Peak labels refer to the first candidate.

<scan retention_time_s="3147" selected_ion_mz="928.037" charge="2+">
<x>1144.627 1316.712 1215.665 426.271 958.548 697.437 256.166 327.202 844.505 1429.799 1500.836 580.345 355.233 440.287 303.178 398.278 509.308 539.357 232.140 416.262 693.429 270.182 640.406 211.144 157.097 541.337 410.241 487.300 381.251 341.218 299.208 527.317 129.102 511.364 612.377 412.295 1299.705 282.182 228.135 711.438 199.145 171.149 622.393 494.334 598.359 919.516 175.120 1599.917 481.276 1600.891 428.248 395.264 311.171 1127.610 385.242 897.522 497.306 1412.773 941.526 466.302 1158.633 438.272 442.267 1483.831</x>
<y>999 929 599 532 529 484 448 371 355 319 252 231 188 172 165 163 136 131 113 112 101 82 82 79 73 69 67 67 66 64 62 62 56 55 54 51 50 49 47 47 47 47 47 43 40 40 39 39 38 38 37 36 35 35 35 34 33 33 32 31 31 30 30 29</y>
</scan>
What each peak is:
y1: 175.120
y2: 232.140
y3: 303.178
y4: 416.262
y5: 487.300
y7: 697.437
y8: 844.505
y9: 958.548
y10: 1144.627
y11: 1215.665
y12: 1316.712
y13: 1429.799
y14: 1500.836
y15: 1599.917
b2: 157.097
b3: 256.166
b4: 355.233
b5: 426.271
b6: 539.357
b7: 640.406
b8: 711.438
b9: 897.522
b11: 1158.633
y9-NH3: 941.526
y10-NH3: 1127.610
y13-NH3: 1412.773
b7-H2O: 622.393
b8-H2O: 693.429
a2: 129.102
a5: 398.278
a6: 511.364
precursor-NH3++: 919.516
int. VV-CO: 171.149
int. VV: 199.145
int. PL: 211.144
int. VVA: 270.182
int. PLA: 282.182
int. VAIT: 385.242
int. PLAL: 395.264
int. PLALA: 466.302
Sequence: GVVVAITAWNFPLALAGR
Chance of being right: 99%
Mods: none; Calculated monoisotopic mass: 1854.0516 Da; Explained intensity: 80%; Bonds covered: 15 of 17; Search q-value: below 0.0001; Organism: Cellulophaga lytica; Residues whose order the peaks leave open: G1-V2, P12-L13

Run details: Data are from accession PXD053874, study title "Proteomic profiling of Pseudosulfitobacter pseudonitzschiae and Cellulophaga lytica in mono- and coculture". The study's record names Cellulophaga lytica and Pseudosulfitobacter pseudonitzschiae. Recorded for this sample: material: cells from agar colonies; medium: RMAR agar (1.2% agar). The peptides result from digestion with trypsin. The measurements used Orbitrap Exploris 480 as the mass spectrometer and HCD for fragmentation.